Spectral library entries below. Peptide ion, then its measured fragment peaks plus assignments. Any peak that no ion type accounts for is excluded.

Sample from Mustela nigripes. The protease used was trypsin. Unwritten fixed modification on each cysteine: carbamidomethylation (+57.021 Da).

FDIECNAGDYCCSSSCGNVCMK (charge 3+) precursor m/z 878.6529
235.108 -- 25 [a2]
263.103 -- 63 [b2]
278.154 -- 23 [y2]
376.187 -- 60 [b3]
438.184 -- 100 [y3]
505.228 -- 28 [b4]
708.322 -- 79 [y6]
850.344 -- 48 [b7]
868.352 -- 52 [y7]
955.386 -- 77 [y8]
1022.383 -- 30 [b9]
1023.391 -- 35 [b9 M+1]
1042.400 -- 80 [y9]
1129.446 -- 80 [y10]
1289.464 -- 39 [y11]
1449.497 -- 20 [y12]
Confidence: 0.99

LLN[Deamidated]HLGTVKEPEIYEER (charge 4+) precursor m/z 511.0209
175.119 -- 43 [y1]
199.181 -- 30 [a2]
227.175 -- 9 [b2]
240.135 -- 10 [b4(2+)]
272.161 -- 9 [internal LGT]
304.161 -- 29 [y2]
366.177 -- 30 [internal LN[Deamidated]H]
433.204 -- 35 [y3]
468.224 -- 21 [y7(2+)]
479.260 -- 19 [b4]
596.266 -- 100 [y4]
666.858 -- 20 [b12(2+)]
709.345 -- 54 [y5]
838.394 -- 12 [y6]
935.446 -- 92 [y7]
1064.478 -- 14 [y8]
Confidence: 0.95

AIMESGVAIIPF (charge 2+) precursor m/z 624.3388
185.128 -- 6 [b2]
211.144 -- 1 [internal IP]
228.134 -- 2 [internal GVA]
244.129 -- 2 [internal SGV]
261.089 -- 4 [internal ME]
263.139 -- 100 [y2]
298.211 -- 2 [internal AII]
315.166 -- 5 [internal SGVA]
341.218 -- 2 [internal GVAI]
348.121 -- 2 [internal MES]
373.173 -- 1 [internal ESGV]
376.225 -- 3 [y3]
445.212 -- 3 [b4]
571.252 -- 2 [b6-H2O]
589.258 -- 4 [b6]
670.319 -- 3 [b7-H2O]
688.332 -- 10 [b7]
731.376 -- 2 [a8]
741.360 -- 4 [b8-H2O]
759.368 -- 11 [b8]
854.441 -- 1 [b9-H2O]
872.451 -- 2 [b9]
Confidence: 0.99